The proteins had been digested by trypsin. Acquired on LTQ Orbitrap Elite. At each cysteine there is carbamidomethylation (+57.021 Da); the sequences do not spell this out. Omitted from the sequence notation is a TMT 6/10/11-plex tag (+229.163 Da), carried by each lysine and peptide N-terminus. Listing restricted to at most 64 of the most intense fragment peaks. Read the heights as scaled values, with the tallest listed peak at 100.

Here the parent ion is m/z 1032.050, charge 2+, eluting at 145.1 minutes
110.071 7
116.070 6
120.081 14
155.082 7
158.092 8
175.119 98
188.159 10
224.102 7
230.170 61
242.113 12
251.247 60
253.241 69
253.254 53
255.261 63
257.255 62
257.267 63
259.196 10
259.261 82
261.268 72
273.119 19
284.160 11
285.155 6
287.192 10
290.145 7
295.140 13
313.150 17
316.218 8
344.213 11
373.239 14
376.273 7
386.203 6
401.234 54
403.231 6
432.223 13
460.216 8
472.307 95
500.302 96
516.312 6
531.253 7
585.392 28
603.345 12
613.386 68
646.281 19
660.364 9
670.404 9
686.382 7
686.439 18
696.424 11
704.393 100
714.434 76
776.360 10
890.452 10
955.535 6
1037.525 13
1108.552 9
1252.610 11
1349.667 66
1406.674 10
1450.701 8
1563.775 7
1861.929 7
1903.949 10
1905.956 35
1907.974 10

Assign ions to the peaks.
175.119 = y1 | 290.145 = y2 | 403.231 = y3 | 516.312 = y4 | 603.345 = y5 | 704.393 = y6 | 890.452 = y8 | 1037.525 = y9 | 1108.552 = y10 | 1252.610 = y12 | 1349.667 = y13 | 1450.701 = y14 | 287.192 = b1 | 344.213 = b2 | 401.234 = b3 | 500.302 = b4 | 613.386 = b5 | 714.434 = b6 | 955.535 = b9 | 158.092 = y1-17 | 273.119 = y2-17 | 386.203 = y3-17 | 686.382 = y6-18 | 696.424 = b6-18 | 259.196 = a1 | 316.218 = a2 | 373.239 = a3 | 472.307 = a4 | 585.392 = a5 | 686.439 = a6 | 155.082 = int PG | 224.102 = int PGS-18 | 242.113 = int PGS | 313.150 = int PGSA | 460.216 = int PGSAF | 531.253 = int PGSAFA | 120.081 = F immonium | 230.170 = whole tag

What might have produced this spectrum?
GGGVLTPGSAFADTSLIDR - 99%

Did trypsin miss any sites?
No missed cleavages.

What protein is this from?
Saccharopine dehydrogenase-like C-terminal domain-containing protein (MGAL_10B000872, A0A8B6G851), residues 111 to 129.

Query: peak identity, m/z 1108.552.
m/z: 1108.552 | Ion: y10 | Description: the last 10 residues (AFADTSLIDR), charge 1+

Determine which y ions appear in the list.
y1, y2, y3, y4, y5, y6, y8, y9, y10, y12, y13 and y14.